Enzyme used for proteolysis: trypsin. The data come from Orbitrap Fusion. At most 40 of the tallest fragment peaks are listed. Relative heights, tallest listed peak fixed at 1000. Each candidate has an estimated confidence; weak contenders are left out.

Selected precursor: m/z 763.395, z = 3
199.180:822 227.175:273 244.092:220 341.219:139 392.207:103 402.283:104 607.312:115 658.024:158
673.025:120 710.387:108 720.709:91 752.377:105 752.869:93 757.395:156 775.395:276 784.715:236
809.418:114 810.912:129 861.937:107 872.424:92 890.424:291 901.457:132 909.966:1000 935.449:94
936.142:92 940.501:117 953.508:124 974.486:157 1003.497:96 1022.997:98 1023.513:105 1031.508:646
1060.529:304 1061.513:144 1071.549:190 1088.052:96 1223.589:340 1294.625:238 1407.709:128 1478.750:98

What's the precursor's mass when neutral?
2287.163 Da, the result of (m/z minus 1.00728) times 3.

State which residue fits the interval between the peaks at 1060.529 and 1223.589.
Peak-to-peak difference 163.060; matches tyrosine (Y), residue mass 163.063.

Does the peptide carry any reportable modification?
No, none to report.

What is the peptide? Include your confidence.
IINEPTAAALAYGLDNEKEQK
Confidence in the match: firm, 99%

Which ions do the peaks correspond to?
a2 = 199.180, b2 = 227.175, int(NE) = 244.092, b3 = 341.219, p-H2O^3 = 757.395, y6 = 775.395, y15^2 = 810.912, y7 = 890.424, y17-NH3^2 = 901.457, y17^2 = 909.966, y18^2 = 974.486, y8 = 1003.497, y19-NH3^2 = 1022.997, y19^2 = 1031.508, y9 = 1060.529, b20^2 = 1071.549, y20^2 = 1088.052, y10 = 1223.589, y11 = 1294.625, y12 = 1407.709, y13 = 1478.750

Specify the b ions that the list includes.
b2, b3 and b20.

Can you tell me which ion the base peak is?
m/z 909.966 is due to y17^2, that is, the last 17 residues (PTAAALAYGLDNEKEQK), charge 2+.

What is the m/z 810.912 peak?
Ion y15^2 is the peak at m/z 810.912: the last 15 residues (AAALAYGLDNEKEQK), charge 2+.